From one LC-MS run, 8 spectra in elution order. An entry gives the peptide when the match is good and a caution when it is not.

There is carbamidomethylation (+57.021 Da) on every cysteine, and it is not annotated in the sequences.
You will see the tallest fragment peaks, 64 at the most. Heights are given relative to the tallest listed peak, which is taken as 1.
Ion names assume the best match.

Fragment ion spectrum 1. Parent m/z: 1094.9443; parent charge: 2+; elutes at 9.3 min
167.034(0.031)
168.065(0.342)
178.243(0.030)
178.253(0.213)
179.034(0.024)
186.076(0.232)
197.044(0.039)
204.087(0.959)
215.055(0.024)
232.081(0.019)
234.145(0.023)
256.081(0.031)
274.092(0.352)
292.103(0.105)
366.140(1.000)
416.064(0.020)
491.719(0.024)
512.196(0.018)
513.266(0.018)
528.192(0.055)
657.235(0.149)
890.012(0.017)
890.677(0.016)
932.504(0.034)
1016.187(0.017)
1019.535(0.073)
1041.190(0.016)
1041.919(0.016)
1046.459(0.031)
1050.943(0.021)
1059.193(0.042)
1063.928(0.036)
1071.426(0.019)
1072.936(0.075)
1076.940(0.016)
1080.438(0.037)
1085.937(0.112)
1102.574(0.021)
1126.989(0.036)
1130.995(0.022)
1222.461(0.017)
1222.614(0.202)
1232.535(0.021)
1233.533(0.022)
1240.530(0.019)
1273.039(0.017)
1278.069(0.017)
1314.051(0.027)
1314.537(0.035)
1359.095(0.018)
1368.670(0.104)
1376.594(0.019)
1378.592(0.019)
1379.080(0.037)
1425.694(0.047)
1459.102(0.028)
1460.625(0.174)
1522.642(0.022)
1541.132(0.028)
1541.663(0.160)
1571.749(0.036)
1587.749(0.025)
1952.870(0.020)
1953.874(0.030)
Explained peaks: none
Hits: none found

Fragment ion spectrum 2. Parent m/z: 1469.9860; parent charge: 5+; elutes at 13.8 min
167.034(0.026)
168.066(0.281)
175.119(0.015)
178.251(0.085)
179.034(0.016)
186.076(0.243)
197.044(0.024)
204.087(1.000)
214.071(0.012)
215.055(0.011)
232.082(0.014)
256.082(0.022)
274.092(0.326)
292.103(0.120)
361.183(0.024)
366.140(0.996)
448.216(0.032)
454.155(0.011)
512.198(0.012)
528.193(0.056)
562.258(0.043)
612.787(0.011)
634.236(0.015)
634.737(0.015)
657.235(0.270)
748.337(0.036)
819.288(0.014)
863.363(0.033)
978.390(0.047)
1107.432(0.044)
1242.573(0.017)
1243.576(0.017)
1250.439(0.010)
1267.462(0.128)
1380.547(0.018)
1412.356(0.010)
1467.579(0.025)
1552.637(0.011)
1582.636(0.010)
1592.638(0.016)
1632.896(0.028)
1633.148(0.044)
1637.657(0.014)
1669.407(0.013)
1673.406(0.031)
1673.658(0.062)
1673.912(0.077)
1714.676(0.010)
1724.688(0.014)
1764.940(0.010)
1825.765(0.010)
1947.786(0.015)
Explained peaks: none
Hits: unknown

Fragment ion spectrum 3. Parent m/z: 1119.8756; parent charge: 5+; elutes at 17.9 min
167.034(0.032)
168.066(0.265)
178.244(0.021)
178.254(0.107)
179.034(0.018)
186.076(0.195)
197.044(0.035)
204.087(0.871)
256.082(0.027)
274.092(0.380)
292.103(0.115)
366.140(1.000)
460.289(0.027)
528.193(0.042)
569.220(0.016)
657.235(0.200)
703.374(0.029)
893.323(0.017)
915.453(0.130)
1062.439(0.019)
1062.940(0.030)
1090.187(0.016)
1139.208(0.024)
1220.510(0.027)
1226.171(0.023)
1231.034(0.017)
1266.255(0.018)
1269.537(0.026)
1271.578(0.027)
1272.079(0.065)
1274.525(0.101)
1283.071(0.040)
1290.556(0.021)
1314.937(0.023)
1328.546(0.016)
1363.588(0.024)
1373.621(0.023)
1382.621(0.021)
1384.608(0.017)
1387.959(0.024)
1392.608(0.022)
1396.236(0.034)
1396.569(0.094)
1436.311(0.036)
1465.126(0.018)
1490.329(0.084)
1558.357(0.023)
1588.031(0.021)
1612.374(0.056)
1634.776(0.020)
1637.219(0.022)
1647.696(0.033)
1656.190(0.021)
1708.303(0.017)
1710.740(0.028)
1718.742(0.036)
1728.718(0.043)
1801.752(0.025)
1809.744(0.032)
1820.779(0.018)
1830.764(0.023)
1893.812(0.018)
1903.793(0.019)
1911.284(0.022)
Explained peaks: none
Hits: no reliable match

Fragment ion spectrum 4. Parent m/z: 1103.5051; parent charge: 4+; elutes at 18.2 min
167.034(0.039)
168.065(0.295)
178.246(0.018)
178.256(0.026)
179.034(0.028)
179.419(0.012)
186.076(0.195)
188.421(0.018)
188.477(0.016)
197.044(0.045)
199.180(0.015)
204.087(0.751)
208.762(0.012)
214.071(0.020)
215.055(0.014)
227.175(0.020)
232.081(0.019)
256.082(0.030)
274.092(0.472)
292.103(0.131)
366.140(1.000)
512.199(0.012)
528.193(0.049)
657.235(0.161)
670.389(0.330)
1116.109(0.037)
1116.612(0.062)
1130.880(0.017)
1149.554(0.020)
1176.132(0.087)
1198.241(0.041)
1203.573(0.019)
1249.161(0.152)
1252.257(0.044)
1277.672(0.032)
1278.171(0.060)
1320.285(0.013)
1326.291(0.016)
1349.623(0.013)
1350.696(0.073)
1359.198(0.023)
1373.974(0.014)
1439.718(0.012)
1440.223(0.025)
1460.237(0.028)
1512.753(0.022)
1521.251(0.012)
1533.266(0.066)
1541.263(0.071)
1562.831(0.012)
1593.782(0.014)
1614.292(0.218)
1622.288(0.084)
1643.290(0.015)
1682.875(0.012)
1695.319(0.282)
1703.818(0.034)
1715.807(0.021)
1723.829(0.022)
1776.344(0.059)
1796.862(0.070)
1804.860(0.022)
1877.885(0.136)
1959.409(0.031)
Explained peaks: none
Hits: unassigned

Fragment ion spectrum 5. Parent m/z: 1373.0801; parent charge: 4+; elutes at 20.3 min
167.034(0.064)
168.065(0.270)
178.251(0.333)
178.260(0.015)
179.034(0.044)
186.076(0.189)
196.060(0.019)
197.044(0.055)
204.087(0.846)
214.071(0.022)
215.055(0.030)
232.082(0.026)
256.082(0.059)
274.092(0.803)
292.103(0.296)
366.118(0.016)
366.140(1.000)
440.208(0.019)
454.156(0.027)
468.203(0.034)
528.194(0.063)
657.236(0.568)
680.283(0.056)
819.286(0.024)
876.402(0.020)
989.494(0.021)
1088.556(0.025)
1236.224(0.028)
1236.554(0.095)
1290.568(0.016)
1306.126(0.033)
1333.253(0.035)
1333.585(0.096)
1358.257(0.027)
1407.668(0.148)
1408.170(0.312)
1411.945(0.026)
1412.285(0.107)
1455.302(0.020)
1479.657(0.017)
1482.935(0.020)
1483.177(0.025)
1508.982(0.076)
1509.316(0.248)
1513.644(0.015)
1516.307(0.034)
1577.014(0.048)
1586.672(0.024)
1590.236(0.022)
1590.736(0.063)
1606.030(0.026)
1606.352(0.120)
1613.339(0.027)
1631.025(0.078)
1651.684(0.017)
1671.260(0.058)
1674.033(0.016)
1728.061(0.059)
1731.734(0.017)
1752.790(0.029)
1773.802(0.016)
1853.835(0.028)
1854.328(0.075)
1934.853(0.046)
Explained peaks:
ion	m/z
b_4	468.203
b_6	680.283
b_8	876.402
b_9	989.494
b_10	1088.556
b_18	1853.835
a_4	440.208
ox HexNAc-2H2O	168.065
ox HexNAc-H2O	186.076
ox HexNAc	204.087
ox NeuAc-H2O	274.092
ox NeuAc	292.103
ox HexHexNAc	366.140
ox Hex2HexNAc	528.194
ox HexHexNAcNeuAc	657.236
Y0++	1306.126
Y1++	1407.668
Y3++	1590.236
Y4++	1671.260
Y1++ M+1	1408.170
Y3++ M+1	1590.736
Hits:
1. LGHCPDPVLVNGEFSSSGPVNVSDK plus an N-glycan near 2878 Da; its composition is open, probable, 90%

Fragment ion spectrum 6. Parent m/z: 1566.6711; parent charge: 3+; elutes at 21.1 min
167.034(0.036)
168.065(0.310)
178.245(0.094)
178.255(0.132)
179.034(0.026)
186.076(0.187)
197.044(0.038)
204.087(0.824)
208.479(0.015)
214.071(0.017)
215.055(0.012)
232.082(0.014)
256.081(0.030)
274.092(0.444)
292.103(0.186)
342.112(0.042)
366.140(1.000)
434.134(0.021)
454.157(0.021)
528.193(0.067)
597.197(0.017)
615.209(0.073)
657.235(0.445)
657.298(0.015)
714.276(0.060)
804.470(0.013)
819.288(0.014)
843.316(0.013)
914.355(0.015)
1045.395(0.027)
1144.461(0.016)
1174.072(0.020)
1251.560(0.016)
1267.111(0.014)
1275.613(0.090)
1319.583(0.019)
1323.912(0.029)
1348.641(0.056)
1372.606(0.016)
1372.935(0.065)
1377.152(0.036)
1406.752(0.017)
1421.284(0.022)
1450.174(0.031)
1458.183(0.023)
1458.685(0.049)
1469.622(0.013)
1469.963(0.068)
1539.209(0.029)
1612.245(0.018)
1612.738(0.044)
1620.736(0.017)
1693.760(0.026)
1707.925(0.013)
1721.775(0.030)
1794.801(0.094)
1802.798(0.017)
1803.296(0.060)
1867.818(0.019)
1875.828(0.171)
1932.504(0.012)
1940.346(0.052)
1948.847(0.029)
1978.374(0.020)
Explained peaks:
ion	m/z
y_2	342.112
y_5	615.209
y_6	714.276
y_7	843.316
y_8	914.355
y_9	1045.395
y_10	1144.461
b_8	804.470
y_5-H2O	597.197
ox HexNAc-2H2O	168.065
ox HexNAc-H2O	186.076
ox HexNAc	204.087
ox NeuAc-H2O	274.092
ox NeuAc	292.103
ox HexHexNAc	366.140
ox Hex2HexNAc	528.193
ox HexHexNAcNeuAc	657.235
Y0++	1174.072
Y1++	1275.613
Y1+Fuc++	1348.641
Y2++	1377.152
Y2+Fuc++	1450.174
Y3++	1458.183
Y4++	1539.209
internal DGTC	434.134
Y3++ M+1	1458.685
Hits:
1. LAGKPTHVN(HexNAc4Hex5Fuc1NeuAc2)VSVVMAEVDGTCY, probable, 90%
Mods: an N-glycan of composition HexNAc4Hex5Fuc1NeuAc2 on N9; Monoisotopic mass: 4696.9652 Da; Precursor error: +5.6 ppm; Cleavages seen: 8 of 21; Taxon: Homo sapiens; Residues whose order the peaks leave open: L1-V8, N9-V12, D18-T20, C21-Y22

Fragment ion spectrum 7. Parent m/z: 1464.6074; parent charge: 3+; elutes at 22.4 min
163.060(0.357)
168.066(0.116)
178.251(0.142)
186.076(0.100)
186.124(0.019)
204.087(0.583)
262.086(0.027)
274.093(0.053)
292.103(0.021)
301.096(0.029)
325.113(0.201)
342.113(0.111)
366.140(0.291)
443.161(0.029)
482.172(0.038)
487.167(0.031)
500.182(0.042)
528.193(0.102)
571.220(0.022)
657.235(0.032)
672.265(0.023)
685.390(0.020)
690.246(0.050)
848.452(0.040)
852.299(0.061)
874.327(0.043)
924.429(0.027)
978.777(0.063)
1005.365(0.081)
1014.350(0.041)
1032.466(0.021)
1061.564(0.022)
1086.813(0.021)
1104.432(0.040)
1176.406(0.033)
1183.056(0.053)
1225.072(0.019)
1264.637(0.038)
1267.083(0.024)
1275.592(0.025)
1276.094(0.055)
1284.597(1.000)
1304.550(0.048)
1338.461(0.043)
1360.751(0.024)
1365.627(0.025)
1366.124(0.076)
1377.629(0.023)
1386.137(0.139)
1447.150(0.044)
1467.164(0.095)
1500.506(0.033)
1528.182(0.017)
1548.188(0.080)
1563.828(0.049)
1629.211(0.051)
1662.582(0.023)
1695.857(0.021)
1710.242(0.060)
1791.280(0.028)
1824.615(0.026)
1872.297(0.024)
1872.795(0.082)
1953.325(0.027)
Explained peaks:
ion	m/z
y_2	342.113
y_3	443.161
y_4	500.182
y_5	571.220
y_6	672.265
y_8	874.327
y_9	1005.365
y_10	1104.432
y_12	1304.550
b_7	685.390
b_8	848.452
b_10	1061.564
b_13	1360.751
y_4-H2O	482.172
ox HexNAc-2H2O	168.066
ox HexNAc-H2O	186.076
ox HexNAc	204.087
ox HexHexNAc	366.140
ox Hex2HexNAc	528.193
Y2+++	924.429
Y4+++	1032.466
Y0++	1183.056
Y1++	1284.597
Y2++	1386.137
Y3++	1467.164
Y4++	1548.188
Y5++	1629.211
internal GK	186.124
internal TC	262.086
Hits:
1. STGKPTLYNVSLVMSDTAGTCY with an N-glycan of about 2027 Da, composition not settled, probable, 90%

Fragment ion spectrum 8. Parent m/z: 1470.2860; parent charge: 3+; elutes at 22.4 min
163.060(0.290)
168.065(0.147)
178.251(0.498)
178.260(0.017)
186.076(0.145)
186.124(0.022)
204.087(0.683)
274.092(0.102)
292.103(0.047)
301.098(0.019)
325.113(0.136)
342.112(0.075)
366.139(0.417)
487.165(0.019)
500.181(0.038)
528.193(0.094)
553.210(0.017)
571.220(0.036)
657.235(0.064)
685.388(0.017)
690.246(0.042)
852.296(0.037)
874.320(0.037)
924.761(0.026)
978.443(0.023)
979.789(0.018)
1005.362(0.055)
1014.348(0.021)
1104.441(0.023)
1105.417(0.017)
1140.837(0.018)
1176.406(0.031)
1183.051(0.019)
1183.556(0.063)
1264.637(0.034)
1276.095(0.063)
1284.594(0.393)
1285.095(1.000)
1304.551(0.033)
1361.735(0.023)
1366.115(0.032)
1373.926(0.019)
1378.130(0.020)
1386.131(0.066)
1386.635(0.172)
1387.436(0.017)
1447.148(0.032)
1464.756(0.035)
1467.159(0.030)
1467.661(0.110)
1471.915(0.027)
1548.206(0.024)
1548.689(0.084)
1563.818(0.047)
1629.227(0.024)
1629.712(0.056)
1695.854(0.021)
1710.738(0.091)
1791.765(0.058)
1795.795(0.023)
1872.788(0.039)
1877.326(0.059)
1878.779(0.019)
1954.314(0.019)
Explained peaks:
ion	m/z
y_2	342.112
y_4	500.181
y_5	571.220
y_8	874.320
y_9	1005.362
y_10	1104.441
y_12	1304.551
b_7	685.388
y_5-H2O	553.210
ox HexNAc-2H2O	168.065
ox HexNAc-H2O	186.076
ox HexNAc	204.087
ox NeuAc-H2O	274.092
ox NeuAc	292.103
ox HexHexNAc	366.139
ox Hex2HexNAc	528.193
ox HexHexNAcNeuAc	657.235
Y3+++	978.443
Y0++	1183.051
Y1++	1284.594
Y2++	1386.131
Y3++	1467.159
Y4++	1548.206
Y5++	1629.227
internal GK	186.124
Y0++ M+1	1183.556
Y1++ M+1	1285.095
Y2++ M+1	1386.635
Y3++ M+1	1467.661
Hits:
1. STGKPTLYN(HexNAc4Hex4NeuAc2)VSLVMSDTAGTCY with an M+1 precursor, probable, 90%
Mods: an N-glycan of composition HexNAc4Hex4NeuAc2 on N9; Monoisotopic mass: 4406.8174 Da; Cleavages seen: 8 of 21; Taxon: Homo sapiens; Residues whose order the peaks leave open: S1-L7, Y8-V10, S11-L12, S15-T17, G19-T20, C21-Y22

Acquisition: Derived from Homo sapiens. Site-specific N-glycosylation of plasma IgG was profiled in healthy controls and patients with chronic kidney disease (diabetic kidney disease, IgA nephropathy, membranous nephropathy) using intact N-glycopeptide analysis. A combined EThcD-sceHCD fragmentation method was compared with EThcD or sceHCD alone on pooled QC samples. Proteins were cut into peptides with trypsin. MS2 spectra: HCD, acquired on Orbitrap Fusion Lumos.